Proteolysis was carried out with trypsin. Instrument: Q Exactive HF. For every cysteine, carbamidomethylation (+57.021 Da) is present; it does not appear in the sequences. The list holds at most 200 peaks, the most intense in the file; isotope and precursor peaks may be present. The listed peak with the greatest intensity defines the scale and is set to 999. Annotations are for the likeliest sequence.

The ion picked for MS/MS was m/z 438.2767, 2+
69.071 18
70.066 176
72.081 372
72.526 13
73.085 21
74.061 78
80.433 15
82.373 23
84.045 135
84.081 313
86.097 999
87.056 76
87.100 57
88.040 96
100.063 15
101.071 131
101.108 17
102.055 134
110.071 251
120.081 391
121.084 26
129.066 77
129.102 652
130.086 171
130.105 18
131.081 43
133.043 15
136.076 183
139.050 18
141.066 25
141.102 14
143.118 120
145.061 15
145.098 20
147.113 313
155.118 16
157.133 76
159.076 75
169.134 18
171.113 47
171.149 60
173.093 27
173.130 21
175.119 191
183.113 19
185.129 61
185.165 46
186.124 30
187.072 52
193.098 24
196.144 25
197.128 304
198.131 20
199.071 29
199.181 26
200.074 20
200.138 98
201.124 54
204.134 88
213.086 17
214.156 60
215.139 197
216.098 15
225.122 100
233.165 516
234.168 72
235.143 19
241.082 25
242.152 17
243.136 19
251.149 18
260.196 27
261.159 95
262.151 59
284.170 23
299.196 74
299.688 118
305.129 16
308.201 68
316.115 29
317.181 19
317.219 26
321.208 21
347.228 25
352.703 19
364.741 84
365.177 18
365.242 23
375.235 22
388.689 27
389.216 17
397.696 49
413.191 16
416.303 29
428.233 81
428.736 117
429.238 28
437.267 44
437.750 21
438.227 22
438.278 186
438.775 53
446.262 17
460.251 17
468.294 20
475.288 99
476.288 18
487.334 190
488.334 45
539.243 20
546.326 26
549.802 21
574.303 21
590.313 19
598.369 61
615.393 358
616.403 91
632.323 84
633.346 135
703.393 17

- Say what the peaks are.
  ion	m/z
y1+	175.119
y3+	416.303
y4+	487.334
y5+	615.393
y5++	308.201
y6++	364.741
b2+	261.159
b3+	389.216
b4+	460.251
y5-NH3+	598.369
y5-NH3++	299.688
a2+	233.165
precursor++	438.278
Q-NH3 immonium	84.045
K-NH3 immonium	84.081
L/I immonium	86.097
Q immonium	101.071
K immonium	101.108
F immonium	120.081
L/I immonium isotope	87.100
F immonium isotope	121.084
a2+ isotope	234.168
y6++ isotope	365.242
precursor++ isotope	438.775
y4+ isotope	488.334

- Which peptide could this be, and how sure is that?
  1. FIQALKR (prob. 85%)

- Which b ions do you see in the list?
  b2, b3 and b4.

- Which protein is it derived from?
  Phosphomannomutase (100121864, A0A7M7G6T3), residues 157 to 163.

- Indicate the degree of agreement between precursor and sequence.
  The theoretical value, m/z 438.2767, yields a relative error of 0.0 ppm.